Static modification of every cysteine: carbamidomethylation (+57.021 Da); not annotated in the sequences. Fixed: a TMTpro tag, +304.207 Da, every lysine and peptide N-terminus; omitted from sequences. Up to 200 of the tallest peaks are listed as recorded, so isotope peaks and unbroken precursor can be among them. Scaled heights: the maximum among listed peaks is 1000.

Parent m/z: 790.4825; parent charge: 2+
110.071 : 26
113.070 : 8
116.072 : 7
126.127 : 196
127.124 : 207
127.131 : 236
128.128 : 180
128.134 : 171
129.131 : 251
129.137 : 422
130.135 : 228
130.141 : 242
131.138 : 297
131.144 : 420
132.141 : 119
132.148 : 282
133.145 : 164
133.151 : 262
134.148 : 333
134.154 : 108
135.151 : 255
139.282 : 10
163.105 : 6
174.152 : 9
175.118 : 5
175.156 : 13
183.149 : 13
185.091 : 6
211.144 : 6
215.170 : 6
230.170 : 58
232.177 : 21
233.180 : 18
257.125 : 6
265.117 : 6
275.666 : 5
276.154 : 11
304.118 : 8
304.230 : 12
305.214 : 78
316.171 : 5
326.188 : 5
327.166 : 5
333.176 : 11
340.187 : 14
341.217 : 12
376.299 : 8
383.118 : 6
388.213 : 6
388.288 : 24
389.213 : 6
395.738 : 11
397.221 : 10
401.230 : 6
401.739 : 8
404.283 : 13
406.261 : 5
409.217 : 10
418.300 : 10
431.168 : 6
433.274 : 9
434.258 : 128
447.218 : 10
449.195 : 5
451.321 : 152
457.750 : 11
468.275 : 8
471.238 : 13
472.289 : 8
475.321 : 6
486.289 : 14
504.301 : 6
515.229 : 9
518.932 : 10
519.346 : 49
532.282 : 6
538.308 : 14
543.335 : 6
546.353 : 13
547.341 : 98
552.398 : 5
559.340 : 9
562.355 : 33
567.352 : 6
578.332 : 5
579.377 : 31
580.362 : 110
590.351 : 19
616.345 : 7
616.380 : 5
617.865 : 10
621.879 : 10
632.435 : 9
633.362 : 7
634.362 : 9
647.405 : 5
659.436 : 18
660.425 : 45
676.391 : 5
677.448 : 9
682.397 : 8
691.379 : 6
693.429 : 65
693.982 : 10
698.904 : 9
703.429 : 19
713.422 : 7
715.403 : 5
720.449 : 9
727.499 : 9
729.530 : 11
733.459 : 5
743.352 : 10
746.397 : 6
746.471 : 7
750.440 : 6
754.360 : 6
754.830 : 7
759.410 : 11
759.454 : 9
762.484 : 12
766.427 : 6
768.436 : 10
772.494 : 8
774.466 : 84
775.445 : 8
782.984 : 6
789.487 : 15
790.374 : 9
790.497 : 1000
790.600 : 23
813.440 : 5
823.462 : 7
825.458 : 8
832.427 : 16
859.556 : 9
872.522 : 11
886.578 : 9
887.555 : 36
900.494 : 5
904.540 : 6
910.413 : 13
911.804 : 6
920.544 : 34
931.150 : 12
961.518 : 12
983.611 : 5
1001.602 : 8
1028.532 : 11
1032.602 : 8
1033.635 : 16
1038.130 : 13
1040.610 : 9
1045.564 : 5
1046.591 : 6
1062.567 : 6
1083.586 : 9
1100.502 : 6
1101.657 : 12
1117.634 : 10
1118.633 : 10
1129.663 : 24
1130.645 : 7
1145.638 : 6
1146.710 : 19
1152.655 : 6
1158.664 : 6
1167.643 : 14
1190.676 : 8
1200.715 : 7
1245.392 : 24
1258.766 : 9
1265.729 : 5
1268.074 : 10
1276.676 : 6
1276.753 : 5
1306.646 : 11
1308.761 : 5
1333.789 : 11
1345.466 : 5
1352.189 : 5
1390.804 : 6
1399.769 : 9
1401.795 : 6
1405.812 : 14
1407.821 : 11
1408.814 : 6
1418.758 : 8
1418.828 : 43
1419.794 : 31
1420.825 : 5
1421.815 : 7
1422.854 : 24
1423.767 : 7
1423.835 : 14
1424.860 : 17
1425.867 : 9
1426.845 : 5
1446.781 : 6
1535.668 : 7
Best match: EILNINQK
Match confidence: 99%
Formula: C58[13C]14H124N14[15N]4O20 | Monoisotopic mass: 1578.9590 Da | Precursor mass error: -5.4 ppm | Explained intensity: 67% | Cleavages seen: 7 of 7 | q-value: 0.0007 | From protein: Complement C2 (C2, P06681) | Position in protein: 394-401 | Species: Homo sapiens
Matched peaks: 126.127 is reporter, 127.124 is reporter, 127.131 is reporter, 128.128 is reporter, 128.134 is reporter, 129.131 is reporter, 129.137 is reporter, 130.135 is reporter, 130.141 is reporter, 131.138 is reporter, 131.144 is reporter, 132.141 is reporter, 132.148 is reporter, 133.145 is reporter, 133.151 is reporter, 134.148 is reporter, 134.154 is reporter, 135.151 is reporter, 305.214 is whole tag, 341.217 is int(ILN), 406.261 is a1, 434.258 is b1, 451.321 is y1, 519.346 is a2, 547.341 is b2, 562.355 is y2-NH3, 579.377 is y2, 632.435 is a3, 660.425 is b3, 676.391 is y3-NH3, 693.429 is y3, 746.471 is a4, 774.466 is b4, 859.556 is a5, 887.555 is b5, 920.544 is y5, 1001.602 is b6, 1033.635 is y6, 1101.657 is a7, 1129.663 is b7, 1146.710 is y7

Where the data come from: Taxon: Homo sapiens. Digestion was done with trypsin. The spectra come from Orbitrap Astral, and fragmentation was by HCD.